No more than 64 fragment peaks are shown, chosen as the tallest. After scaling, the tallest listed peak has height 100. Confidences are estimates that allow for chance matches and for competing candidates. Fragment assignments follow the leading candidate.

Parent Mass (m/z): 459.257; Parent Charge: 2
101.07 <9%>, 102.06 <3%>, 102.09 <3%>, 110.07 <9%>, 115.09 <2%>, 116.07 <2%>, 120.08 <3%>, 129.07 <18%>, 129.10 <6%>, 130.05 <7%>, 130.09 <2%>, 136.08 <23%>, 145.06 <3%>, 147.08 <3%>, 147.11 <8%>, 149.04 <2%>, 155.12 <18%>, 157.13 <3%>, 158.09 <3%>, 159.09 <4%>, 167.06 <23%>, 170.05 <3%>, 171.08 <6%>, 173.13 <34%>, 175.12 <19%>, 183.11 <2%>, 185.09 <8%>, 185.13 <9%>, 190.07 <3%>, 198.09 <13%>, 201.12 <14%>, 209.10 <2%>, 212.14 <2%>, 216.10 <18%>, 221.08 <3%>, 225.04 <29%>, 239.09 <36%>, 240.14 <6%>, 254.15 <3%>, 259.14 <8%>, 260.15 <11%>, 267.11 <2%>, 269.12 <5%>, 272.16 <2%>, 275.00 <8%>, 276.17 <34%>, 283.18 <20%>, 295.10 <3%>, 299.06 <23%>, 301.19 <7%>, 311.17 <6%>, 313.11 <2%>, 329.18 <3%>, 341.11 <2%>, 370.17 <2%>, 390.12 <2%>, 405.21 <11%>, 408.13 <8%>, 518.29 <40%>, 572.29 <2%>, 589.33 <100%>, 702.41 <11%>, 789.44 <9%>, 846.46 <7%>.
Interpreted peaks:
m/z 175.12: y1 +R
m/z 276.17: y2 +T
m/z 405.21: y3 +Q[Deamidated]
m/z 518.29: y4 +L
m/z 589.33: y5 +A
m/z 702.41: y6 +I
m/z 789.44: y7 +S
m/z 846.46: y8 +G
m/z 129.07: b2 +AG
m/z 216.10: b3 +S
m/z 329.18: b4 +I
m/z 158.09: y1-NH3
m/z 259.14: y2-NH3
m/z 198.09: b3-H2O
m/z 311.17: b4-H2O
m/z 101.07: a2
m/z 301.19: a4
m/z 145.06: int. GS
m/z 157.13: int. IA-CO
m/z 173.13: int. SI-CO
m/z 183.11: int. SI-H2O
m/z 185.13: int. IA
m/z 201.12: int. SI
m/z 254.15: int. SIA-H2O
m/z 272.16: int. SIA
Rank 1: AGSIALQ[Deamidated]TR
Probability: 99%
Alternatives: none
Neutral mass: 916.499 Da
Residues whose order the peaks leave open: none

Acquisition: The study examines the function of DivIVA-domain proteins of Mycobacterium smegmatis, here the interaction partners of Msm5083 in lipid biogenesis. Anti-FLAG immunoprecipitates from a strain expressing 3XFLAG-tagged Msm5083 and from a control strain carrying the empty 3XFLAG vector, both grown 12 h, were compared in four biological replicates each. Experimental condition: organism: Mycobacterium smegmatis; material: cell lysate immunoprecipitate; treatment: anti-FLAG pull-down; time: 12 h growth. Digestion enzyme: trypsin. These are HCD spectra acquired on orbitrap.